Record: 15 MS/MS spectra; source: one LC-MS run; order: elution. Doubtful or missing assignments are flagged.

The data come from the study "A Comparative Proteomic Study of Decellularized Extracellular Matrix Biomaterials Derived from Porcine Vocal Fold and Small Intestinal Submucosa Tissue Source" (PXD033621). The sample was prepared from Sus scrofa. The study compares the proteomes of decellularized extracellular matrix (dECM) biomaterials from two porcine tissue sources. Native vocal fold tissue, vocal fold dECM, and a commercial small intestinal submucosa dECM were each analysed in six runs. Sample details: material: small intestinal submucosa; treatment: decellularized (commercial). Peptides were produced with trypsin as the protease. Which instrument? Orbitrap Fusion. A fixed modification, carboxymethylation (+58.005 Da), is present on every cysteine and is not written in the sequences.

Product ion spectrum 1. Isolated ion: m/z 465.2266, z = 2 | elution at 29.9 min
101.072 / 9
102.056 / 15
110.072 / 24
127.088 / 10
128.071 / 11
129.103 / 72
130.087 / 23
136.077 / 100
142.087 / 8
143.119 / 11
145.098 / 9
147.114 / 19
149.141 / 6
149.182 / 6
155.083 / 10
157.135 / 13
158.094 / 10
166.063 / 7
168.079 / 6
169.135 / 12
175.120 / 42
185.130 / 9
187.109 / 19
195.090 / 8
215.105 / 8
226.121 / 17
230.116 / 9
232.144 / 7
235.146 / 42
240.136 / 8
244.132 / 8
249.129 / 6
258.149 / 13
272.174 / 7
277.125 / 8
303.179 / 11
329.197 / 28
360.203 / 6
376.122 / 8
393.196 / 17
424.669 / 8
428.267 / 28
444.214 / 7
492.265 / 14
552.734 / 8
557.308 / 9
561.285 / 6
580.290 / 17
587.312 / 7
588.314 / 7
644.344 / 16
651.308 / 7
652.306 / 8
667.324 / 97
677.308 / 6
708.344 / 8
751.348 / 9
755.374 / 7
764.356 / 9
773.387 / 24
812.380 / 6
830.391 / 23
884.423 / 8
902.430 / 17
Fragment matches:
- y1 +R, 175.120
- y2 +G, 232.144
- y3 +Q, 360.203
- y5 +GY, 580.290
- y6 +S, 667.324
- y7 +Y, 830.391
- y1-17, 158.094
- y7-18, 812.380
- a2, 235.146
- Q immonium, 101.072
- Y immonium, 136.077
Peptide call: VYSGYQGR
Conf.: high, 99%
Mods: none
Matched intensity: 35%
Residues whose order the peaks leave open: G4-Y5

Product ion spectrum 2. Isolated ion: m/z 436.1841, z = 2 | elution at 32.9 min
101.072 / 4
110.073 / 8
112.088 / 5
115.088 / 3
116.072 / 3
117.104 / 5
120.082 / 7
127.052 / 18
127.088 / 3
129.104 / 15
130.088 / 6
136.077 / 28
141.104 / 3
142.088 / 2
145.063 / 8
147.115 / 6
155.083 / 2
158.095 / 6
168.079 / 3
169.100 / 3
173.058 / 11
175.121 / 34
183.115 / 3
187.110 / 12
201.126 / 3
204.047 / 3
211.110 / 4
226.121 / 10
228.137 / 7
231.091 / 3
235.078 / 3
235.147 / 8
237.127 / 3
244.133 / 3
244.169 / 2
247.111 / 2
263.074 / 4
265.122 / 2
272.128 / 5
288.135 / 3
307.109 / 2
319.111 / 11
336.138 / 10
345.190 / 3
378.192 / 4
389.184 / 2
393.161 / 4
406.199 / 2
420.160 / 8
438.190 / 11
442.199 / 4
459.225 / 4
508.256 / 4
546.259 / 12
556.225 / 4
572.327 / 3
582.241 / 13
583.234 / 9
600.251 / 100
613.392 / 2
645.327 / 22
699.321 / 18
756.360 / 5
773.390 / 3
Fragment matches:
- y1 +R, 175.121
- y2 +C, 336.138
- y4 +YT, 600.251
- y5 +V, 699.321
- b2 +GD, 173.058
- b3 +V, 272.128
- y1-17, 158.095
- y2-17, 319.111
- y3-17, 420.160
- y4-18, 582.241
- a2, 145.063
- a3, 244.133
- internal-TC-28, 235.078
- internal-YT-28, 237.127
- internal-YT-18, 247.111
- internal-TC, 263.074
- internal-YT, 265.122
- R-17 immonium, 112.088
- Y immonium, 136.077
Peptide call: GDVYTCR
Conf.: medium, 80%

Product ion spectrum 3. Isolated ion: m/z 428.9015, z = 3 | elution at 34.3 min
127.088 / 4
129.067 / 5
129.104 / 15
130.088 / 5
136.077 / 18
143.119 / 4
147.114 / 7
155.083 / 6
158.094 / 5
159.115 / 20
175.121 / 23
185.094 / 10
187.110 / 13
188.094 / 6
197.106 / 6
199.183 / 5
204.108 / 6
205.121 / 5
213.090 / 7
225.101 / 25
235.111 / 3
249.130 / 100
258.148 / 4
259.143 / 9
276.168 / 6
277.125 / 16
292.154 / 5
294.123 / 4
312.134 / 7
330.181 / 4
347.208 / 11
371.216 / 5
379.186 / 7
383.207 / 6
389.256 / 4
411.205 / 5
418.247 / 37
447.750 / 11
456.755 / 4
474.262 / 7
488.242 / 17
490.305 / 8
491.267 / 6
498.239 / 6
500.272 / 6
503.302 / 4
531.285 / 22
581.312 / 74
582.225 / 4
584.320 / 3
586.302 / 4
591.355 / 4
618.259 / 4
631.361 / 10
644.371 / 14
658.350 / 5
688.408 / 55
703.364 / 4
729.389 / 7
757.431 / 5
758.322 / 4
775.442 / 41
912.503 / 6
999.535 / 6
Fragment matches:
- y1 +R, 175.121
- y2 +T, 276.168
- y3 +L, 389.256
- y4 +T, 490.305
- y5 +T, 591.355
- y6 +P, 688.408
- y7 +S, 775.442
- y8 +H, 912.503
- y8^2+, 456.755
- y9 +S, 999.535
- y9^2+, 500.272
- b2 +VS, 187.110
- y1-17, 158.094
- y2-17, 259.143
- y7-18, 757.431
- y8-18^2+, 447.750
- y9-18^2+, 491.267
- y11-18^2+, 584.320
- a2, 159.115
- internal-SHS-18, 294.123
- internal-SHS, 312.134
- internal-SVSH, 411.205
Peptide call: VSVSHSPTTLTR
Conf.: high, 99%
Mods: none
Matched intensity: 33%
Residues whose order the peaks leave open: V1-S2

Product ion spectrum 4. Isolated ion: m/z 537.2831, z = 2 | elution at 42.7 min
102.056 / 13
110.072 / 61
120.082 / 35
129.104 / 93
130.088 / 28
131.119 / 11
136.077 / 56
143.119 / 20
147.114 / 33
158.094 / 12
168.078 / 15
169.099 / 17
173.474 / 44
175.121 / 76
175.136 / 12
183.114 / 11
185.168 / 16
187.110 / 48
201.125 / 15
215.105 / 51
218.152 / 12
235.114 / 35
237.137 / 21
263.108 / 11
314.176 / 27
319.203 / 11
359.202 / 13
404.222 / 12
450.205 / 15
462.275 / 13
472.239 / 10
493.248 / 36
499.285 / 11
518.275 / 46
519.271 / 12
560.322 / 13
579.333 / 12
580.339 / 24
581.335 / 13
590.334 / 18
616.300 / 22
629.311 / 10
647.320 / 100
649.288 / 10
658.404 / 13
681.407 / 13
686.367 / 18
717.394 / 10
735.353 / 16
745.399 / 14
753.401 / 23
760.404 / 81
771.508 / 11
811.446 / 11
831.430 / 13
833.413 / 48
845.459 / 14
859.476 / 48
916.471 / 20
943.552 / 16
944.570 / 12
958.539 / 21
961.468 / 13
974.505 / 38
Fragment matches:
- y1 +R, 175.121
- y4 +NQT, 518.275
- y5 +E, 647.320
- y6 +L, 760.404
- y7 +V, 859.476
- y8 +D, 974.505
- b2 +VD, 215.105
- b3 +V, 314.176
- y1-17, 158.094
- y5-18, 629.311
- a2, 187.110
- E immonium, 102.056
Peptide call: VDVLENQTR
Conf.: high, 99%
Mods: none
Matched intensity: 34%
Residues whose order the peaks leave open: N6-T8

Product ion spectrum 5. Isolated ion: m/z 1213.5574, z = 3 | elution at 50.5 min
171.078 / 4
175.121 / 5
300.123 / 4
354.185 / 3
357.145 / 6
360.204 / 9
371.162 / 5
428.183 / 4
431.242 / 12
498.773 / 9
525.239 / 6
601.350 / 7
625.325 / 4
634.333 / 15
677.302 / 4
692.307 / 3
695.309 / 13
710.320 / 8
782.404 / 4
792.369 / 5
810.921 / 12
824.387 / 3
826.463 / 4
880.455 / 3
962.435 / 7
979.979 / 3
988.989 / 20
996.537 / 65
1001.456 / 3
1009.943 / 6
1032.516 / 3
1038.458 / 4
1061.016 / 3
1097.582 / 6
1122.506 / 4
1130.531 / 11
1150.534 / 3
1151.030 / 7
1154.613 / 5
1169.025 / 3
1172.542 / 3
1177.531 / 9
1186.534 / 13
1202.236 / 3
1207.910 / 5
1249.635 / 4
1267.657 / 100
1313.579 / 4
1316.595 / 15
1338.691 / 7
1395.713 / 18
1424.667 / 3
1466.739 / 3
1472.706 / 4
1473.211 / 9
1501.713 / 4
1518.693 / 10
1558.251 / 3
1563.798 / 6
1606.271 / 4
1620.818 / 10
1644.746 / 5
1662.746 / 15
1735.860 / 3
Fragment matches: no assignments
Peptide call: no reliable match

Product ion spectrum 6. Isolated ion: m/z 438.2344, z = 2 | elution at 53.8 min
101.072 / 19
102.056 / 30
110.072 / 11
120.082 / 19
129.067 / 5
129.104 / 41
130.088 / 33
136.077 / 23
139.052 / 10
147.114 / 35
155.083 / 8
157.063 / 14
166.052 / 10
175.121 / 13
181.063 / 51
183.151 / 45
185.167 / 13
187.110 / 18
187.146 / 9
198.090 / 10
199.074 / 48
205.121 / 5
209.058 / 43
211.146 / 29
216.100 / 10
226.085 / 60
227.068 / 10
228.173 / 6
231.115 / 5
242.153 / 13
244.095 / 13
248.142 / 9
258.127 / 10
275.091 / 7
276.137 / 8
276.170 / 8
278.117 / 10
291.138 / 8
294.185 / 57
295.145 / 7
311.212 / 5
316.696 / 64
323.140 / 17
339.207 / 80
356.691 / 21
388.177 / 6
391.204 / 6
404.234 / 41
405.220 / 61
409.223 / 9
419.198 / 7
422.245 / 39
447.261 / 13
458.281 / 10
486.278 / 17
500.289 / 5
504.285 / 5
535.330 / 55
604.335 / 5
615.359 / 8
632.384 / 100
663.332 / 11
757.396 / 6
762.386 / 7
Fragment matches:
- y1 +K, 147.114
- y2 +F, 294.185
- y3 +Q, 422.245
- y4 +L, 535.330
- y5 +P, 632.384
- y5^2+, 316.696
- b2 +EN, 244.095
- y1-18, 129.104
- y1-17, 130.088
- y3-18, 404.234
- y3-17, 405.220
- y5-17, 615.359
- b2-18, 226.085
- b2-17, 227.068
- b3-18, 323.140
- a1, 102.056
- a2, 216.100
- internal-PL-28, 183.151
- internal-PL, 211.146
- internal-LQ, 242.153
- internal-QF-28, 248.142
- internal-QF, 276.137
- internal-PLQ, 339.207
- internal-PLQF, 486.278
- Q immonium, 101.072
- F immonium, 120.082
Peptide call: ENPLQFK
Conf.: fairly high, 90%
Mods: none
Matched intensity: 66%
Residues whose order the peaks leave open: E1-N2

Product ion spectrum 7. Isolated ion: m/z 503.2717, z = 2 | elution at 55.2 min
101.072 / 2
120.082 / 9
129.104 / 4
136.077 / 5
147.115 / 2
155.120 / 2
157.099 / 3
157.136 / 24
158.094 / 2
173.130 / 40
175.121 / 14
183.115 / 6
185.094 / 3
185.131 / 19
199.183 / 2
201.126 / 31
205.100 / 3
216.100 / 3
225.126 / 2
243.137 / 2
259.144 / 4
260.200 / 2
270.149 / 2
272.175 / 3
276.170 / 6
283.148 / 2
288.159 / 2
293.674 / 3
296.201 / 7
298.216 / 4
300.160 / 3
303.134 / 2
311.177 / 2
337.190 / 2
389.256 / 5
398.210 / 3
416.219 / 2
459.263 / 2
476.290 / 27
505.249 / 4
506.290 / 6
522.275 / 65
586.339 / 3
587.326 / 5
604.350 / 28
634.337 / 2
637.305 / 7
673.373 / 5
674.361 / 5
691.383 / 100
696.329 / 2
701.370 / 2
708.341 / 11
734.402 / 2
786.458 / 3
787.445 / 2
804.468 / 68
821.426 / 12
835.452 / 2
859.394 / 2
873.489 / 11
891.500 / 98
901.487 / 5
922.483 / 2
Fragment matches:
- y1 +R, 175.121
- y4 +PSY, 522.275
- y5 +D, 637.305
- y6 +A, 708.341
- y7 +L, 821.426
- b2 +AL, 185.131
- b3 +L, 298.216
- y1-17, 158.094
- y4-17, 505.249
- a2, 157.136
- internal-LAD, 300.160
- Y immonium, 136.077
Peptide call: ALLADPSYR
Conf.: high, 99%
Mods: none
Matched intensity: 24%
Residues whose order the peaks leave open: A1-L2, P6-Y8
Probably mixed in: ISLSQSLTR/2 at m/z 502.79, with b2 201.126, y2 276.170, y3 389.256, y4 476.290, y5 604.350, y6 691.383, y7 804.468, y8 891.500

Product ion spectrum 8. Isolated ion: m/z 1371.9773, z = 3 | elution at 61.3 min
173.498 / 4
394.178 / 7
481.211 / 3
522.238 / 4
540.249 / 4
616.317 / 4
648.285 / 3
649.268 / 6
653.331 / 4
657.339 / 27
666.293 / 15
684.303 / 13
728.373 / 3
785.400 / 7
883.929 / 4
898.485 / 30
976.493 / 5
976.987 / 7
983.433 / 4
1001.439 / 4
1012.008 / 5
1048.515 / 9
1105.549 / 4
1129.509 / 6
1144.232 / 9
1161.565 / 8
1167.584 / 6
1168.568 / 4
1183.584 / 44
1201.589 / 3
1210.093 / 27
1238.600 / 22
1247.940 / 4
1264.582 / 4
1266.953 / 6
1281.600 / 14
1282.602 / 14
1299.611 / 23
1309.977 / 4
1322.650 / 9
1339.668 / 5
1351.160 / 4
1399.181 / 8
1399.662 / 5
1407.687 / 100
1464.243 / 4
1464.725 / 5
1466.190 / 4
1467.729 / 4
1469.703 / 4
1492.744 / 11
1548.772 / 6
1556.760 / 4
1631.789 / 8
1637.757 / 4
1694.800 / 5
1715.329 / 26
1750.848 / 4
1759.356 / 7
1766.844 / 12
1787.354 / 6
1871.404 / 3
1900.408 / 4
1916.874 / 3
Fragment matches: no assignments
Peptide call: unknown

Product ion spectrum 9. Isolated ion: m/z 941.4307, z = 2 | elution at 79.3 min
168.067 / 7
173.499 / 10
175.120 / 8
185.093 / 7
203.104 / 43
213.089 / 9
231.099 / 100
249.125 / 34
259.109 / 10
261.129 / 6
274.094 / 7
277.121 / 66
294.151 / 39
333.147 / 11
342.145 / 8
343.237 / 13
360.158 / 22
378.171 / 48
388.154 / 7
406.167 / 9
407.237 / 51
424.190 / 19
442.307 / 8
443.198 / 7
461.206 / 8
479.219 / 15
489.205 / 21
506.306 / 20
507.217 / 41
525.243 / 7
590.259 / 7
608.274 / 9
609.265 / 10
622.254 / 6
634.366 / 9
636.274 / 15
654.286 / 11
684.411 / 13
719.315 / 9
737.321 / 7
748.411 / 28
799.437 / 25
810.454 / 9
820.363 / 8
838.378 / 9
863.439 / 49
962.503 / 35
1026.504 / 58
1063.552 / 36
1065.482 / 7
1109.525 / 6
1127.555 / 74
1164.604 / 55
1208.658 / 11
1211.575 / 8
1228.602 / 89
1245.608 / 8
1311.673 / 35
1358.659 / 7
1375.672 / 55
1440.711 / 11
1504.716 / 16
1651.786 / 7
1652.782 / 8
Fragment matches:
- y2 +M[Oxidation]K, 294.151
- y3 +L, 407.237
- y4 +V, 506.306
- y5 +Q, 634.366
- y6 +N, 748.411
- y7 +D, 863.439
- y8 +Y, 1026.504
- y9 +T, 1127.555
- y10 +T, 1228.602
- y11 +F, 1375.672
- y12 +E, 1504.716
- y13 +F, 1651.786
- b2 +TE, 231.099
- b3 +F, 378.171
- b4 +E, 507.217
- b5 +F, 654.286
- y3-64, 343.237
- y4-64, 442.307
- y6-64, 684.411
- y7-64, 799.437
- y8-64, 962.503
- y9-64, 1063.552
- y10-64, 1164.604
- y10-17, 1211.575
- y11-64, 1311.673
- y12-64, 1440.711
- b2-18, 213.089
- b3-18, 360.158
- b4-18, 489.205
- b5-18, 636.274
- b6-18, 737.321
- b7-18, 838.378
- a2, 203.104
- a4, 479.219
- internal-FT, 249.125
- internal-EF-18, 259.109
- internal-LM[Oxidation], 261.129
- internal-EF, 277.121
- internal-EFE-18, 388.154
- internal-EFE, 406.167
- internal-FEF, 424.190
- internal-FEFT, 525.243
- y13 13C, 1652.782
Peptide call: TEFEFTTYDNQVLM[Oxidation]K
Conf.: high, 99%
Mods: oxidation on M14
Matched intensity: 88%
Residues whose order the peaks leave open: T1-E2, M14-K15

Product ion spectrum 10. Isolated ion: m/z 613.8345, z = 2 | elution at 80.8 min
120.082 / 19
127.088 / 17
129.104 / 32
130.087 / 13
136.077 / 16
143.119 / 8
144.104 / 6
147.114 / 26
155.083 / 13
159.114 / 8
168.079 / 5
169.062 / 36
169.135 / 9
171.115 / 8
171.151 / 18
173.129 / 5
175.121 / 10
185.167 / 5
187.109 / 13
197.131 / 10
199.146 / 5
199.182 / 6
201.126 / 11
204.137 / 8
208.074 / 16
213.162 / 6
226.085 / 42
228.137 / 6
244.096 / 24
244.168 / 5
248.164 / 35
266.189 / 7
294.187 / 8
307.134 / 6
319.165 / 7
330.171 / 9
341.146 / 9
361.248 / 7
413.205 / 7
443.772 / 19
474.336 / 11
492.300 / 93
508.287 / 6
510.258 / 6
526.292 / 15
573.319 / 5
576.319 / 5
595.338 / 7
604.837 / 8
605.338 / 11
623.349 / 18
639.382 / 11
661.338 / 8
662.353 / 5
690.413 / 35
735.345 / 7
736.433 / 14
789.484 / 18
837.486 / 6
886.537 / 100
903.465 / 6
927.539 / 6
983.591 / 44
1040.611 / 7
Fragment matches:
- y1 +K, 147.114
- y2 +T, 248.164
- y3 +L, 361.248
- y8, 886.537
- y8^2+, 443.772
- y9 +P, 983.591
- y9^2+, 492.300
- b2 +NE, 244.096
- b3 +P, 341.146
- y1-18, 129.104
- y1-17, 130.087
- b2-18, 226.085
- parent-18^2+, 604.837
- internal-VS-28, 159.114
- internal-PV-28, 169.135
- internal-SL-28, 173.129
- internal-VS, 187.109
- internal-PV, 197.131
- internal-SL, 201.126
- internal-EPVS, 413.205
- internal-PVSLPE, 623.349
- parent-18^2+ 13C, 605.338
Peptide call: NEPVSLPELTK
Conf.: medium, 65%

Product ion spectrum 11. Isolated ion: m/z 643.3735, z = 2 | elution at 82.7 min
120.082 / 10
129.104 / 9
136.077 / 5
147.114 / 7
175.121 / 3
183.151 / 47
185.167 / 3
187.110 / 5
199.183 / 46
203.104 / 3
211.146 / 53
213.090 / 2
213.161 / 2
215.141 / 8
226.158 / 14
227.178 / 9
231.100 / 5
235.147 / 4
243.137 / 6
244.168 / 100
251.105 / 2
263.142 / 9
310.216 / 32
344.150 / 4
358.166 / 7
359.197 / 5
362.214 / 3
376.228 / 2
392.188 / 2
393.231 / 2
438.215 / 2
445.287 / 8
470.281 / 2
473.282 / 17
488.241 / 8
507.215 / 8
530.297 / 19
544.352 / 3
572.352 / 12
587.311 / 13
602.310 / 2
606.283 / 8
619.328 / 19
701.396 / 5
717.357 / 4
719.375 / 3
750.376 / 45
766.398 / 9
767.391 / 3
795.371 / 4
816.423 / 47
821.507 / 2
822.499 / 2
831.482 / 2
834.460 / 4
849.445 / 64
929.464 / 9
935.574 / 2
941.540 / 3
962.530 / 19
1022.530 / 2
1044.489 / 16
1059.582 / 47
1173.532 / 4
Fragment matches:
- y1 +K, 147.114
- y2 +P, 244.168
- y3 +D, 359.197
- y4 +E, 488.241
- y5 +V, 587.311
- y6 +Y, 750.376
- y7 +V, 849.445
- y8 +L, 962.530
- y9 +P, 1059.582
- y9^2+, 530.297
- b2 +LI, 227.178
- y1-18, 129.104
- y2-18, 226.158
- a2, 199.183
- internal-IP-28, 183.151
- internal-LV-28, 185.167
- internal-IP, 211.146
- internal-DP, 213.090
- internal-LV, 213.161
- internal-VY-28, 235.147
- internal-VY, 263.142
- internal-PLV, 310.216
- internal-VED, 344.150
- internal-VYV, 362.214
- internal-LVY, 376.228
- internal-YVE, 392.188
- internal-PLVY, 473.282
- internal-YVED, 507.215
- internal-PLVYV, 572.352
- internal-PLVYVE, 701.396
- Y immonium, 136.077
Peptide call: LIPLVYVEDPK
Conf.: high, 99%
Mods: none
Matched intensity: 74%
Residues whose order the peaks leave open: none

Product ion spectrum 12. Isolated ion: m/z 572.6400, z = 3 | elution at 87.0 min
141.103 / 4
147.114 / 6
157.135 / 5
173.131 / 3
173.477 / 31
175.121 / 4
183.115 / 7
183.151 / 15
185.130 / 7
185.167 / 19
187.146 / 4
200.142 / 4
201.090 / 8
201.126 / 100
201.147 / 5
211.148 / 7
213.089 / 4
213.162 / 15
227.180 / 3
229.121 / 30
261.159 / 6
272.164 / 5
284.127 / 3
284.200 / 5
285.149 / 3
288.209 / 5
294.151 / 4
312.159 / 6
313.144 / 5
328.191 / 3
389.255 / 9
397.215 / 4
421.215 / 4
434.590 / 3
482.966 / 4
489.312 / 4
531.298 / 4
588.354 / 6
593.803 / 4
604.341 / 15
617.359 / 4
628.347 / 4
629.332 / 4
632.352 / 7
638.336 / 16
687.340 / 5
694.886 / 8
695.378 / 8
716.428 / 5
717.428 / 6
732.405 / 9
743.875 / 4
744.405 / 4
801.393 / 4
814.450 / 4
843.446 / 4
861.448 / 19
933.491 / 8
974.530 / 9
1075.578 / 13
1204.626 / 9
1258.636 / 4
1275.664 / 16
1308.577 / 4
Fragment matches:
- y1 +K, 147.114
- y2 +N, 261.159
- y3 +K, 389.255
- y5 +LD, 617.359
- y6 +D, 732.405
- y7 +E, 861.448
- y8 +L, 974.530
- y9 +T, 1075.578
- y10 +E, 1204.626
- y11 +A, 1275.664
- y11^2+, 638.336
- y12^2+ +I, 694.886
- y13^2+ +V, 744.405
- b2 +DI, 229.121
- b3 +V, 328.191
- y10-18^2+, 593.803
- y11-17, 1258.636
- y11-18^2+, 629.332
- a2, 201.126
- internal-IA-28, 157.135
- internal-IA, 185.130
- internal-IV-28, 185.167
- internal-AE, 201.090
- internal-IV, 213.162
- internal-VIA, 284.200
Peptide call: DIVIAETLEDLDKNK
Conf.: high, 99%
Mods: none
Matched intensity: 59%
Residues whose order the peaks leave open: D1-I2, L11-D12

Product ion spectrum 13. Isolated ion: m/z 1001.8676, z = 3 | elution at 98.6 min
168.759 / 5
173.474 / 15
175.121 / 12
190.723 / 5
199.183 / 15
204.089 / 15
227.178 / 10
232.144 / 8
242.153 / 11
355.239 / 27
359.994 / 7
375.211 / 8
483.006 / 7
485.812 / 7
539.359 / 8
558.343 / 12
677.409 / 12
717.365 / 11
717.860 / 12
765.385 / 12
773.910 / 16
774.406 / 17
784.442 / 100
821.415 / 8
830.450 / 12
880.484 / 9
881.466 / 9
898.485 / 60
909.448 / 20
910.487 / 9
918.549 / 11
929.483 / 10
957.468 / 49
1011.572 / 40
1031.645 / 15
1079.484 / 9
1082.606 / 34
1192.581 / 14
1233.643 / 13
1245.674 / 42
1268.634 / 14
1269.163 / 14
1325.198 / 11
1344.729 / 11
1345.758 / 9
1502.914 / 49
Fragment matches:
- y1 +R, 175.121
- y2 +G, 232.144
- y5 +NVL, 558.343
- y7 +PE, 784.442
- y8 +N, 898.485
- y9 +L, 1011.572
- y10 +A, 1082.606
- y11 +Y, 1245.674
- y24^2+, 1325.198
- b2 +IL, 227.178
- b3 +Q, 355.239
- b5 +IA, 539.359
- b14^2+, 773.910
- b15^2+ +L, 830.450
- y8-17, 881.466
- b14-17^2+, 765.385
- a2, 199.183
- internal-LQ, 242.153
- b14^2+ 13C, 774.406
Peptide call: ILQIANEGAIHQEELVYALNPENVLGR
Conf.: high, 99%
Mods: none
Matched intensity: 55%
Residues whose order the peaks leave open: I4-A5, N6-E14, P21-E22, N23-L25

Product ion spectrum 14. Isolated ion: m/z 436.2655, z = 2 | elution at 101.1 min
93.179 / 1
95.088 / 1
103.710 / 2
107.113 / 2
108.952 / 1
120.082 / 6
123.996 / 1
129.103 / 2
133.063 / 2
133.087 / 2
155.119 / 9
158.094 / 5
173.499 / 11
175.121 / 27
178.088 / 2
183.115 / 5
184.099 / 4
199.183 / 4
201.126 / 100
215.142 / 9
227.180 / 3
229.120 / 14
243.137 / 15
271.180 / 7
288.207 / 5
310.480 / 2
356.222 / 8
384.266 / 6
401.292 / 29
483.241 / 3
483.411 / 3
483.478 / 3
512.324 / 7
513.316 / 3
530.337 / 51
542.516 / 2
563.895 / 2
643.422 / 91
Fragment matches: no assignments
Peptide call: no reliable match

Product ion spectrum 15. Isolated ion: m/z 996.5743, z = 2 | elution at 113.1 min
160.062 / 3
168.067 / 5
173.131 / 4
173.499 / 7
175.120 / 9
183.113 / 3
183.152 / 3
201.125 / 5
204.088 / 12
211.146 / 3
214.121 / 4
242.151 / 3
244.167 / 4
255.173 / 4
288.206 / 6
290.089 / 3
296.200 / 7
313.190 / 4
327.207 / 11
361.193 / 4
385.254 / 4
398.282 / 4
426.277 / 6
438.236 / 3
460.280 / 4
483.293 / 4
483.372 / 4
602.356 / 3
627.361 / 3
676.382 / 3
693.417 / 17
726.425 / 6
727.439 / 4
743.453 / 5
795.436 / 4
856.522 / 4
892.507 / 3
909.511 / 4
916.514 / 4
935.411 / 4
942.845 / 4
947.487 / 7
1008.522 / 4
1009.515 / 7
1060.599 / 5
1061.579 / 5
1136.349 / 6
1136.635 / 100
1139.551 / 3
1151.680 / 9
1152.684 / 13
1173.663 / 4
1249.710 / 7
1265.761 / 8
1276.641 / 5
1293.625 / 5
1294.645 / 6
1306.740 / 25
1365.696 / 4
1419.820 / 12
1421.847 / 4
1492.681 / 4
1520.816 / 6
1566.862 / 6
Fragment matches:
- y1 +R, 175.120
- y7, 693.417
- y9 +AQ, 892.507
- y11 +PF, 1136.635
- y12 +I, 1249.710
- y13 +G, 1306.740
- y14 +L, 1419.820
- b3 +LVN, 327.207
- b4 +V, 426.277
- b7 +FLG, 743.453
- b8 +I, 856.522
- y7-17, 676.382
- y9-17^2+, 438.236
- b7-17, 726.425
- a4, 398.282
- internal-IP-28, 183.152
- internal-IP, 211.146
- internal-VN, 214.121
- internal-VNV, 313.190
- internal-NVF, 361.193
Peptide call: LVNVFLGIPFAQPPLGPGR
Conf.: high, 99%
Mods: none
Matched intensity: 51%
Residues whose order the peaks leave open: L1-N3, P9-F10, A11-Q12, P13-G18